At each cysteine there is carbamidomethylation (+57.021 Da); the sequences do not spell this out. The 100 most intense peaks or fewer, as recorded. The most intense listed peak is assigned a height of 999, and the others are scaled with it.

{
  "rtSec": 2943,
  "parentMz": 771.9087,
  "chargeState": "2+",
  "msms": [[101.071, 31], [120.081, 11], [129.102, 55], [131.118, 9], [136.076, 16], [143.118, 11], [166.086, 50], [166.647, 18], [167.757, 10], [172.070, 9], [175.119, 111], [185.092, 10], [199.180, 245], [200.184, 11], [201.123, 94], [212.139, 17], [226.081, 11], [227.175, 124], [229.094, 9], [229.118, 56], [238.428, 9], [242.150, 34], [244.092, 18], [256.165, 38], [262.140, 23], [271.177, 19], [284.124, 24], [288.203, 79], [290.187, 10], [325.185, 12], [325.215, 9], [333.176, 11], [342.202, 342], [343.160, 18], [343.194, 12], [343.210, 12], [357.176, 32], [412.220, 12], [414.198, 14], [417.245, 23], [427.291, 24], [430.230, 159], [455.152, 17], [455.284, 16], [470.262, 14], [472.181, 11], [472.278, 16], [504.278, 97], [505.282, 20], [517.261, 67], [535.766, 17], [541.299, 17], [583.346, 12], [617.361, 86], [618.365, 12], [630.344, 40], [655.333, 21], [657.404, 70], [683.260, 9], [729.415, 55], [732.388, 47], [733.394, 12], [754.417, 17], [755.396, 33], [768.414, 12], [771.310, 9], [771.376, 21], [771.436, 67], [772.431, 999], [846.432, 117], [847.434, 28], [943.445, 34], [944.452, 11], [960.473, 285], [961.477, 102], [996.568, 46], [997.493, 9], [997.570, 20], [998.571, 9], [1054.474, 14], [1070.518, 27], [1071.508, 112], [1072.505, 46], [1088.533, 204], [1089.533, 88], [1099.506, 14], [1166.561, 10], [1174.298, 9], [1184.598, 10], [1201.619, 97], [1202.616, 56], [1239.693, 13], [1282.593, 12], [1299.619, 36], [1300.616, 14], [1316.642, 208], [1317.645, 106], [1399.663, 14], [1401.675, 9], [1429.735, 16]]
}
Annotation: 175.119: y1 +R | 288.203: y2 +L | 417.245: y3 +E | 504.278: y4 +S | 617.361: y5 +I | 732.388: y6 +D | 846.432: y7 +N | 960.473: y8 +N | 1088.533: y9 +Q | 1201.619: y10 +L | 1316.642: y11 +D | 1429.735: y12 +L | 227.175: b2 +LL | 342.202: b3 +D | 455.284: b4 +L | 583.346: b5 +Q | 271.177: y2-NH3 | 943.445: y8-NH3 | 1070.518: y9-H2O | 1071.508: y9-NH3 | 535.766: y9-H2O++ | 1184.598: y10-NH3 | 1299.619: y11-NH3 | 199.180: a2 | 427.291: a4 | 201.123: internal IS | 229.094: internal NN | 229.118: internal LD | 242.150: internal LQ | 343.160: internal NDI | 357.176: internal DLQ | 470.262: internal LDLQ | 472.181: internal QNND | 101.071: imm. Q | 200.184: a2 isotope | 505.282: y4 isotope | 618.365: y5 isotope | 733.394: y6 isotope | 847.434: y7 isotope | 944.452: y8-NH3 isotope | 961.477: y8 isotope | 1072.505: y9-NH3 isotope | 1089.533: y9 isotope | 1202.616: y10 isotope | 1300.616: y11-NH3 isotope | 1317.645: y11 isotope
Candidates, best first:
* LLDLQNNDISELR [near certain, 99%]
Elemental formula: C65H111N19O24 | Mass error: -1.4 ppm | Share of listed intensity explained: 59% | Cleavages seen: 12 of 12 | Protein match: Biglycan (BGN, P21810) | Location: 94-106 | Order not shown by the fragments: none

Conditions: The sample was taken from Homo sapiens. Experimental condition: clinical group: histologically normal; time: adult; material: liver; extract: basic reversed-phase peptide fractionation; method: basic reversed-phase fractionation, LTQ Orbitrap Velos; fraction: 24. Ion dissociation was performed by HCD.